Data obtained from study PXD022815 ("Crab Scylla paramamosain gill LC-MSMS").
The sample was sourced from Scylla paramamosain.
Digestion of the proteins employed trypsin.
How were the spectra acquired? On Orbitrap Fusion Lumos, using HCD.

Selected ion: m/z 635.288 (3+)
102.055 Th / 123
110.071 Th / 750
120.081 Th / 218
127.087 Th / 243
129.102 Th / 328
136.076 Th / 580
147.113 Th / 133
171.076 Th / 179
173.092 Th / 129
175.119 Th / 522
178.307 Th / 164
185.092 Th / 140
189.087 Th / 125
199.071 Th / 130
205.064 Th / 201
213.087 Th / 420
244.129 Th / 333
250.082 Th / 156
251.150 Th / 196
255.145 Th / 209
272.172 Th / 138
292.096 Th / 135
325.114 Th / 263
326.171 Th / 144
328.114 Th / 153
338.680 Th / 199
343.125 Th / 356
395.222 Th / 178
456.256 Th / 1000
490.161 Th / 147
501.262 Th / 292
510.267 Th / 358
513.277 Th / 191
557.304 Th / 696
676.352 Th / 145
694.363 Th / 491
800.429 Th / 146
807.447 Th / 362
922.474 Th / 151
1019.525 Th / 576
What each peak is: 102.055 (a1) | 110.071 (imm. H) | 136.076 (imm. Y) | 175.119 (y1) | 185.092 (internal PS) | 189.087 (a2) | 199.071 (b2-H2O) | 205.064 (internal GM[Oxidation]) | 213.087 (internal DP) | 251.150 (internal LH) | 255.145 (y2-NH3) | 272.172 (y2) | 292.096 (internal SGM[Oxidation]) | 326.171 (internal PDL) | 328.114 (internal DPD) | 338.680 (y6-H2O^2+) | 343.125 (b4-H2O) | 395.222 (y7-H2O^2+) | 456.256 (y4) | 490.161 (b5-H2O) | 501.262 (y9-H2O^2+) | 510.267 (y9^2+) | 557.304 (y5) | 676.352 (y6-H2O) | 694.363 (y6) | 807.447 (y7) | 922.474 (y8) | 1019.525 (y9)
Possible peptides: {"ESSGM[Oxidation]VYDPDLHTPSPR": 0.99}
Chemical formula: C80H122N22O30S; Theoretical neutral mass: 1902.8418 Da; Intensity explained: 78%; Species: Scylla paramamosain; Order not shown by the fragments: E1-D8, P14-S15